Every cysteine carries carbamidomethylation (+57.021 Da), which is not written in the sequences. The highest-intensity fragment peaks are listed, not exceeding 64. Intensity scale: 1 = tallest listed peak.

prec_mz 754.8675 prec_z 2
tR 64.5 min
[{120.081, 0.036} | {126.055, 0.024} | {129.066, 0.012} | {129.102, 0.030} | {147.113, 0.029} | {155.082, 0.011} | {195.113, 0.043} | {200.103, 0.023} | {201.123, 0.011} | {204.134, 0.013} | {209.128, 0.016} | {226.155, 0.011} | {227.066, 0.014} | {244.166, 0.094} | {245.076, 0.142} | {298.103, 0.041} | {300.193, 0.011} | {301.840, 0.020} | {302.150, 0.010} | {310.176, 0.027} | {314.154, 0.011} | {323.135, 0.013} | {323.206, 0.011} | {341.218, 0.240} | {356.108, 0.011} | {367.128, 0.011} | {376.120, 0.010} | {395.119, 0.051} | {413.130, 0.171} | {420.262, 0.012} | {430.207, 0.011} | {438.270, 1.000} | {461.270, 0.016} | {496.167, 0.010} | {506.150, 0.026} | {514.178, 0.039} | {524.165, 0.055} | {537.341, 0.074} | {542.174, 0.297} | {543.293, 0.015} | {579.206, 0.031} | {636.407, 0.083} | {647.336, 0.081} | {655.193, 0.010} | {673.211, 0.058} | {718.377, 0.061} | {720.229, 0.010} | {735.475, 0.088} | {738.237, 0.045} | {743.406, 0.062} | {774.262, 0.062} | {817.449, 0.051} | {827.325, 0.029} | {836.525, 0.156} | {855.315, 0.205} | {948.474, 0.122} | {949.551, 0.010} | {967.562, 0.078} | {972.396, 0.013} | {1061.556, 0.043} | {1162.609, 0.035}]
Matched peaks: 147.113 (y1 +K) | 244.166 (y2 +P) | 341.218 (y3 +P) | 438.270 (y4 +P) | 537.341 (y5 +V) | 636.407 (y6 +V) | 735.475 (y7 +V) | 836.525 (y8 +T) | 967.562 (y9 +M) | 298.103 (b3 +(-17.03)-QGE) | 413.130 (b4 +D) | 542.174 (b5 +E) | 673.211 (b6 +M) | 774.262 (b7 +T) | 972.396 (b9 +VV) | 129.102 (y1-H2O) | 226.155 (y2-H2O) | 323.206 (y3-H2O) | 420.262 (y4-H2O) | 949.551 (y9-H2O) | 395.119 (b4-H2O) | 524.165 (b5-H2O) | 855.315 (b8-H2O) | 514.178 (a5) | 195.113 (int. PP) | 201.123 (int. TV) | 227.066 (int. ED-H2O) | 245.076 (int. ED) | 300.193 (int. TVV)
Matches:
* (-17.03)-QGEDEMTVVVPPPK [0.99]
Modified residues: cyclisation to pyroglutamate on the N-terminus
Formula: C66H105N15O23S
Monoisotopic mass: 1507.7228 Da
Intensity explained: 78%
Cleavages seen: 11 of 13
Species: Sordaria macrospora
Precursor neutral mass: 1507.720 Da
Order not fixed by the main ion series: Q1-E3

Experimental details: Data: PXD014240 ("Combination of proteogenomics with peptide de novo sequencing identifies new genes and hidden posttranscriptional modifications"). Sample species: Sordaria macrospora. Conditions of this sample: strain: R19027 (wild type); genotype: wild type; genome: PRJNA391581; material: mycelium; time: 7 days; medium: BMM liquid medium; method: trypsin digestion, pH 8. Peptides were produced with trypsin as the protease.